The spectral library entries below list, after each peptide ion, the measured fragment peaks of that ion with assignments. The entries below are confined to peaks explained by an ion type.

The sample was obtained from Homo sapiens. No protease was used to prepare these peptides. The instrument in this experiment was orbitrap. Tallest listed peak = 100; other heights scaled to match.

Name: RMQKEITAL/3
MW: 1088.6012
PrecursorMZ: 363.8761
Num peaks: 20
84.045 6 immonium E-H2O
84.081 14 immonium K-NH3
86.097 100 immonium L/I
102.056 4 immonium E
132.103 43 y1
145.098 8 internal TA-CO
173.093 4 internal TA
197.129 6 internal IT-H2O
203.140 5 y2
215.140 3 internal IT
288.149 5 b2
416.209 14 b3
544.303 8 b4
645.353 4 a5
655.338 16 b5-H2O
673.345 26 b5
758.438 15 a6
784.449 4 y7-H2O
786.434 9 b6
869.469 7 b7-H2O
How sure: secure